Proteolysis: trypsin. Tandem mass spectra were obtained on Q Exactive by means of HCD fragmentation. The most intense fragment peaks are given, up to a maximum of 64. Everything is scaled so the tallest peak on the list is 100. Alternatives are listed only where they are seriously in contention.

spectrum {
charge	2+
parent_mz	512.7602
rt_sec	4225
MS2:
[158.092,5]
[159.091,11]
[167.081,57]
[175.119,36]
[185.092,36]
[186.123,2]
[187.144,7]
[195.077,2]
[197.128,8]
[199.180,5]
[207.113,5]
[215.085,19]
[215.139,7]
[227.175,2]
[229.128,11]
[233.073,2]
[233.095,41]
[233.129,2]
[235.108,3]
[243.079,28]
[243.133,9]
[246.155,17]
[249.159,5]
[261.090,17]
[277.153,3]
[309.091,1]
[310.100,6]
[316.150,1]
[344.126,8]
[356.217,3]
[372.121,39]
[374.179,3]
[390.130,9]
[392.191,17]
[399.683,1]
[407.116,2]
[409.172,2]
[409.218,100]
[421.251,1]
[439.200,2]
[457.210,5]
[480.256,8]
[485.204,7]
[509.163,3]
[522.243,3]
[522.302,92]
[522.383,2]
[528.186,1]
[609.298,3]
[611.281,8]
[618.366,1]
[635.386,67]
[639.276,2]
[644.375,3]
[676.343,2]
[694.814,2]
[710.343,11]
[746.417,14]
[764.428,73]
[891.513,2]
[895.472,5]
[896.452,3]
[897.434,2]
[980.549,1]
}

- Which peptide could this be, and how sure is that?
  EMELIYAR
Match confidence: 0.99

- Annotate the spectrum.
  158.092: y1-NH3
175.119: y1
199.180: int(LI-CO)
207.113: int(YA-CO)
215.139: int(EL-CO)
227.175: int(LI)
229.128: y2-NH3
233.095: a2
235.108: int(YA)
243.079: b2-H2O
243.133: int(EL)
246.155: y2
249.159: int(IY-CO)
261.090: b2
277.153: int(IY)
356.217: int(ELI)
372.121: b3-H2O
390.130: b3
392.191: y3-NH3
409.218: y3
485.204: b4-H2O
522.302: y4
635.386: y5
746.417: y6-H2O
764.428: y6
895.472: y7